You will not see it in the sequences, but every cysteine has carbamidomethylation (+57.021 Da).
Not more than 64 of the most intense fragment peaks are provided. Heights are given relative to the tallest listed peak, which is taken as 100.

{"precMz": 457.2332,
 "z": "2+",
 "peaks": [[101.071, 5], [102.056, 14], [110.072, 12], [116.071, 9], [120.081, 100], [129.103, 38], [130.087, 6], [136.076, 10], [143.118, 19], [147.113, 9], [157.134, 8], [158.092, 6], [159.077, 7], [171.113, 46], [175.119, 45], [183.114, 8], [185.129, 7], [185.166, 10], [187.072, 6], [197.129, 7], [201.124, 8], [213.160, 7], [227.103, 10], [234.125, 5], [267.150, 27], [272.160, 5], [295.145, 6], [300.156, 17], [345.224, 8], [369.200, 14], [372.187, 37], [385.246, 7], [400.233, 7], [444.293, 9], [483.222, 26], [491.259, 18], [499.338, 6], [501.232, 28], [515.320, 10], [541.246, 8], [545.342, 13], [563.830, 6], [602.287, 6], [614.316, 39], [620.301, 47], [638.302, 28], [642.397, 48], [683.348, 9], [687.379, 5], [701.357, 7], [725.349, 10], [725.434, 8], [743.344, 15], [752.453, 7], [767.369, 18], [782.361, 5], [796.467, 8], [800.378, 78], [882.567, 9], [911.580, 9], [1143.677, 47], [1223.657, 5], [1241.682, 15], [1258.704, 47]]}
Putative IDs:
* LGELEGN(-17.03)AK [weak]
Neutral mass: 912.452 Da
Labelled peaks:
imm(E) 102.056
y1-18 129.103
y1-17 130.087
a2 143.118
y1 147.113
b2 171.113
y2-17 201.124
a3 272.160
b3 300.156
y4 372.187
y5-18 483.222
y5 501.232
y6 614.316
y7-18 725.349
y8 800.378

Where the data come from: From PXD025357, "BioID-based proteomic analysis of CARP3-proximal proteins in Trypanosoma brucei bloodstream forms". The sample comes from Trypanosoma brucei. enzyme=trypsin. The instrument used was Q Exactive. Multiply charged fragments may be listed at their singly charged m/z, since the data were charge-deconvoluted.